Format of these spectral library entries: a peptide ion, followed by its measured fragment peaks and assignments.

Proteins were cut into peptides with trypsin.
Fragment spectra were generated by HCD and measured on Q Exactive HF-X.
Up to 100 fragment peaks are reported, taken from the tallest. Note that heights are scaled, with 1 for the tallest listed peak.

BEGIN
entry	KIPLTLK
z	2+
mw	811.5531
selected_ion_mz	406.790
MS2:
101.07		0.01
101.11		0.03 a(1)
102.06		0.01
110.07		0.05
112.09		0.02
120.08		0.09
129.10		1.00 y(1)-H2O
129.11		0.02
130.07		0.02
130.09		0.14 y(1)-NH3
132.08		0.02
136.08		0.17
147.11		0.34 y(1)
155.12		0.02
159.09		0.06
170.06		0.10
173.13		0.05
174.99		0.03
175.12		0.09
183.12		0.10
183.15		0.02
197.13		0.01
197.17		0.18
199.18		0.03
201.09		0.01
201.13		0.04
211.15		0.05
214.19		0.03 a(2)
215.14		0.03
224.18		0.04 b(2)-H2O
225.16		0.04 b(2)-NH3
233.17		0.14
242.19		0.07 b(2)
249.16		0.09
253.00		0.02
258.15		0.02
260.20		0.11 y(2)
261.16		0.07
271.18		0.02
274.19		0.04
277.16		0.03
283.64		0.01
284.16		0.02
286.20		0.07 y(5)²⁺
288.21		0.04
289.14		0.03
294.19		0.08 PLT-H2O internal
300.95		0.02
306.16		0.02
312.20		0.12 PLT internal
333.18		0.03
337.18		0.02
341.69		0.03
343.18		0.03
361.25		0.11 y(3)
363.19		0.02
388.19		0.04
388.27		0.02
393.72		0.04
397.29		0.03
397.68		0.04
398.22		0.02
398.27		0.05 prec-NH3²⁺
400.20		0.02
401.29		0.06
413.17		0.02
417.23		0.03
425.28		0.06 IPLT internal
441.17		0.02
443.29		0.01
450.26		0.01
474.34		0.03 y(4)
477.24		0.01
478.23		0.02
500.26		0.02
509.26		0.02
516.32		0.07
526.27		0.02
528.26		0.08
553.38		0.05 b(5)
554.38		0.02
571.39		0.76 y(5)
585.29		0.02
601.31		0.02
603.34		0.04
611.29		0.01
612.28		0.02
613.34		0.02
624.31		0.02
625.31		0.05
629.31		0.04
631.35		0.02
666.46		0.01 b(6)
673.35		0.04
684.48		0.07 y(6)
698.35		0.02
700.37		0.20
712.41		0.04
728.37		0.16
786.44		0.02
END
Assignment confidence: 0.95

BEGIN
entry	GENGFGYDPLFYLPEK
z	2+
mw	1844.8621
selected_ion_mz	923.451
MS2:
101.07		0.08
102.73		0.06
115.05		0.07
120.08		0.13 immonium F
129.10		0.07 y(1)-H2O
130.09		0.06 y(1)-NH3
132.08		0.48
136.08		0.08 immonium Y
147.11		0.17 y(1)
159.08		0.05 a(2)
172.07		0.07
184.07		0.05
187.07		0.14 b(2)
199.11		0.06
199.18		1.00
209.06		0.09
226.09		0.32
227.11		0.20
227.18		0.71
228.14		0.14
229.12		0.05
242.15		0.05
243.11		0.73
260.20		0.05
298.14		0.32
300.93		0.06
301.12		0.05 b(3)
319.15		0.06
325.15		0.06
338.14		0.05
341.22		0.44
347.23		0.14
356.20		0.17
358.14		0.08 b(4)
358.25		0.32
369.22		0.13
373.21		0.57 y(3)
384.19		0.07
388.12		0.08
397.21		0.34
403.17		0.05
406.13		0.07
409.18		0.06
438.24		0.10
460.19		0.14
468.29		0.06 y(4)-H2O
469.28		0.24
477.22		0.08 a(5)
486.30		0.20 y(4)
487.33		0.06
488.18		0.05 b(5)-NH3
496.28		0.15
505.21		0.11 b(5)
506.20		0.05
508.25		0.08
519.28		0.28
521.28		0.06
523.22		0.05
552.29		0.18
625.33		0.09
634.37		0.05
636.32		0.06
639.32		0.05
649.37		0.09 y(5)
656.34		0.29
665.37		0.35
727.38		0.24
754.37		0.09
767.73		0.05
768.07		0.05
796.43		0.06 y(6)
837.41		0.05
865.50		0.05
890.45		0.40
901.40		0.06
903.46		0.05
952.99		0.11
953.98		0.05
969.48		0.05
970.50		0.06
989.52		0.27
1002.53		0.06
1006.57		0.28 y(8)
1014.49		0.06
1038.04		0.07
1102.59		0.09
1119.09		0.19
1121.60		0.12 y(9)
1142.57		0.13
1151.10		0.51
1159.63		0.41
1206.61		0.08
1270.66		0.10
1272.64		0.07
1284.67		0.06 y(10)
1287.68		0.15
1341.69		0.19 y(11)
1400.77		0.11
1547.80		0.06
1805.91		0.05
END
Assignment confidence: 0.99

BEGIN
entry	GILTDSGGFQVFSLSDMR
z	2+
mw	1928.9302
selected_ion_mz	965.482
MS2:
120.08		0.47 immonium F
129.10		0.21
136.08		0.07
143.12		0.30 a(2)
147.11		0.08
157.14		0.23
159.09		0.17
165.10		0.18
171.12		0.42 b(2)
175.12		0.16 y(1)
185.13		0.34
187.15		0.08 LT-CO internal
191.12		0.07
197.13		0.09 LT-H2O internal
200.14		0.13 QV-CO internal
215.14		0.22 LT internal
228.14		0.14 QV internal
239.18		0.09
240.14		0.08
256.17		1.00
259.11		0.09
276.14		0.27
284.20		0.33 b(3)
296.20		0.07
298.18		0.13
300.94		0.16
301.13		0.06
306.16		0.63 y(2)
312.16		0.11 LTD-H2O internal
330.17		0.10 LTD internal
341.22		0.13
341.26		0.13
367.24		0.06 b(4)-H2O
369.25		0.13
385.25		0.13 b(4)
397.25		0.08
421.19		0.10 y(3)
456.22		0.06
458.28		0.06
474.22		0.08
478.20		0.06
508.22		0.34 y(4)
559.32		0.06
569.30		0.06 b(6)-H2O
587.30		0.07
621.31		0.20 y(5)
635.29		0.16
636.29		0.12
656.37		0.14
680.38		0.09
693.30		0.07
708.34		0.52 y(6)
748.37		0.09
757.44		0.12
758.43		0.07
760.40		0.06
780.42		0.08
780.92		0.11
792.36		0.06
855.41		0.78 y(7)
863.40		0.10
864.41		0.12
874.44		0.12
904.49		0.08
905.49		0.11
947.45		0.07
954.48		0.46 y(8)
973.52		0.14
974.57		0.10
976.48		0.18 b(10)
980.42		0.07
1013.49		0.06
1032.55		0.09
1065.53		0.08 y(9)-NH3
1082.54		0.46 y(9)
1086.60		0.06
1090.57		0.08
1091.56		0.06
1100.04		0.16
1112.54		0.09
1163.61		0.11
1164.60		0.15
1212.61		0.07
1219.63		0.08
1229.61		0.20 y(10)
1237.64		0.08
1262.66		0.08
1263.67		0.17
1286.64		0.25 y(11)
1289.80		0.30
1343.66		0.41 y(12)
1351.67		0.07
1352.68		0.11
1389.76		0.06
1430.69		0.34 y(13)
1545.72		0.31 y(14)
1559.85		0.20
1560.85		0.71
1646.77		0.22 y(15)
1653.79		0.09
END
Assignment confidence: 0.99

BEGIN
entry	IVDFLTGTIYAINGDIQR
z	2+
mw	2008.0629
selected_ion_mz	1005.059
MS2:
116.61		0.04
120.08		0.08 immonium F
147.11		0.04
175.12		0.10 y(1)
185.13		0.06 AI internal
185.17		0.19 a(2)
187.07		0.08
213.16		0.19 b(2)
215.14		0.04 LT internal
233.17		0.04 FL-CO internal
235.11		0.06 YA internal
240.14		0.04
258.11		0.05
260.20		0.04
261.09		0.07
261.16		0.10 FL internal
263.11		0.13 DF internal
281.23		0.03
286.14		0.16
300.16		0.05
300.92		0.04
303.18		0.08 y(2)
314.18		0.04
323.18		0.07
328.19		0.47 b(3)
355.20		0.03
362.17		0.15 VDF internal
371.19		0.03
371.24		0.06
376.19		0.22 DFL internal
388.26		0.04
389.15		0.04
399.18		0.04
401.22		0.03
416.27		0.18 y(3)
419.23		0.04 FLTG internal
429.25		0.03
430.24		0.03
441.28		0.03
447.27		0.27 a(4)
459.23		0.08
475.26		0.32 b(4)
477.24		0.08 DFLT internal
489.28		0.12
500.30		0.04
518.31		0.05
528.21		0.04
531.30		0.06 y(4)
532.32		0.04
546.23		0.03
551.33		0.08
558.30		0.10
560.35		0.09
572.32		0.06
576.31		0.04
588.33		0.21
589.32		0.05
613.38		0.07
615.34		0.05
617.29		0.06
631.39		0.16
671.38		0.08 b(6)-H2O
680.37		0.07
685.33		0.03 y(6)-NH3
689.40		0.09 b(6)
702.36		0.41 y(6)
712.45		0.03
716.37		0.06
728.40		0.03 b(7)-H2O
730.37		0.05
730.46		0.05
744.47		0.04
785.32		0.06
793.46		0.05
803.32		0.04
811.44		0.04
815.45		0.27 y(7)
829.46		0.19 b(8)-H2O
847.46		0.06 b(8)
886.49		0.42 y(8)
916.41		0.04
922.50		0.07
942.55		0.07 b(9)-H2O
987.50		0.03
993.54		0.22
1049.55		1.00 y(9)
1092.61		0.19
1162.64		0.33 y(10)
1205.69		0.11
1263.69		0.23 y(11)
1302.70		0.06 y(12)-H2O
1320.71		0.59 y(12)
1334.74		0.07
1403.74		0.09 y(13)-H2O
1421.76		0.68 y(13)
1462.80		0.06
1534.84		0.15 y(14)
1591.85		0.04
1592.83		0.04
1796.95		0.04 y(16)
END
Assignment confidence: 0.90

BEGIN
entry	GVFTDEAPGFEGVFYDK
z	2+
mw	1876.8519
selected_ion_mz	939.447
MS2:
120.08		0.52 immonium F
128.72		0.04
128.84		0.03
129.10		0.13 a(2)
130.09		0.03 y(1)-NH3
132.10		0.03
136.08		0.04 immonium Y
147.11		0.07 y(1)
157.10		0.08 b(2)
217.08		0.06 TD internal
221.13		0.07 FT-CO internal
228.14		0.03
231.12		0.04 FT-H2O internal
233.17		0.04
245.08		0.05 DE internal
245.13		0.02
249.13		0.10 FT internal
259.15		0.05
261.16		0.05
262.14		0.09 y(2)
300.94		0.05
302.15		0.02 PGF internal
304.17		0.13 b(3)
311.18		0.04
316.12		0.08 DEA internal
329.19		0.02
330.18		0.02
339.17		0.05
346.14		0.11
357.18		0.03
364.16		0.09 FTD internal
367.08		0.03
373.14		0.02
387.21		0.04 b(4)-H2O
399.16		0.02
405.22		0.09 b(4)
417.17		0.08 TDEA internal
425.21		0.10 y(3)
431.19		0.05
469.28		0.04
472.22		0.02
475.19		0.03
484.22		0.04
488.22		0.04 PGFEG internal
493.20		0.04 FTDE internal
498.18		0.27
502.23		0.07 b(5)-H2O
519.22		0.02
520.25		0.04 b(5)
523.31		0.05
528.23		0.02
536.24		0.02
546.24		0.03
547.25		0.03
555.25		0.04 y(4)-NH3
559.29		0.03
564.24		0.05
572.28		0.25 y(4)
573.27		0.10
576.25		0.02
579.78		0.07 y(10)²⁺
587.29		0.09 PGFEGV internal
591.28		0.02
603.25		0.03
618.28		0.05
621.27		0.05
631.28		0.05 b(6)-H2O
649.29		0.04 b(6)
658.32		0.02
674.32		0.03
675.31		0.04
684.31		0.03
692.33		0.06 a(7)
702.32		0.10 b(7)-H2O
706.37		0.02
720.33		0.07 b(7)
728.37		0.13 y(6)
734.36		0.05
801.49		0.02
857.41		0.08 y(7)
873.43		0.02
883.14		0.02
883.47		0.03
897.43		0.03
930.45		0.02
986.51		0.02
1004.49		0.04 y(8)
1012.45		0.09
1045.62		0.03
1052.48		0.05
1061.51		0.08 y(9)
1140.56		0.04 y(10)-H2O
1151.55		0.03
1158.56		1.00 y(10)
1222.59		0.02
1229.60		0.20 y(11)
1340.64		0.02 y(12)-H2O
1358.64		0.08 y(12)
1473.67		0.09 y(13)
1574.72		0.06 y(14)
END
Assignment confidence: 0.99